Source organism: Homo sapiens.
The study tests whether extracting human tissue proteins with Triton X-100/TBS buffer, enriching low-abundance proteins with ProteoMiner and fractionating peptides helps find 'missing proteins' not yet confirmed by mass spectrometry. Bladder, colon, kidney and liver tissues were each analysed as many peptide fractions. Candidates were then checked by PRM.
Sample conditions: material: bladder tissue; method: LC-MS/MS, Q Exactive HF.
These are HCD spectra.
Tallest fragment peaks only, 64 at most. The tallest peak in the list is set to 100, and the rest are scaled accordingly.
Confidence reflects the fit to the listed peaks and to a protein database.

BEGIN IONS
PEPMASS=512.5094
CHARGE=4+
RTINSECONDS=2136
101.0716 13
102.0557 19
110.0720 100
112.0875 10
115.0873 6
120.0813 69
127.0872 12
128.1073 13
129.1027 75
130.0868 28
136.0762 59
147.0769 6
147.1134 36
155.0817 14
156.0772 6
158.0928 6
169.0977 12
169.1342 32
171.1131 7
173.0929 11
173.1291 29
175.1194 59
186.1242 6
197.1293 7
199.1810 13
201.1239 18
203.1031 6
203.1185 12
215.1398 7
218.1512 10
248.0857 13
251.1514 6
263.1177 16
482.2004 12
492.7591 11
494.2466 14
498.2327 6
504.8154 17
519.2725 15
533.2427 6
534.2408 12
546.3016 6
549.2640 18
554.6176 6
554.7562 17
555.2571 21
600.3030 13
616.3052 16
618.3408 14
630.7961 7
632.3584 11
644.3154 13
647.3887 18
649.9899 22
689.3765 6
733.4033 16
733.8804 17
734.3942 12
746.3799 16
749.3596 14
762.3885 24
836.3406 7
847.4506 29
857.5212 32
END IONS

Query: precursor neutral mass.
It is 2046.008 Da, since (m/z − 1.00728) × 4 gives that value.

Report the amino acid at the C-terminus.
Arginine, R.

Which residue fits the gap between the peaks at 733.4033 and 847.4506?
gap=114.0473; residue=asparagine (N); residue mass=114.0429

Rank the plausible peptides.
VTADHGPAVSGAHNTIIC(+57.02)AR
Match probability: 99%

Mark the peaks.
* 110.0720 = H immonium
* 175.1194 = y1
* 173.1291 = a2
* 847.4506 = y7
* 762.3885 = y15^2
* 649.9899 = y19^3
* 201.1239 = b2
* 733.8804 = y14^2
* 733.4033 = y6
* 616.3052 = y18^3
* 519.2725 = y4
* 749.3596 = b8
* 600.3030 = y11^2
* 632.3584 = y5
* 492.7591 = y8^2
* 112.0875 = R-17 immonium
* 158.0928 = y1-17

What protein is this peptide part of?
ATP-citrate synthase (ACLY, P53396), residues 896 to 915.

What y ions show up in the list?
y1, y4, y5, y6, y7, y8, y11, y14, y15, y18 and y19.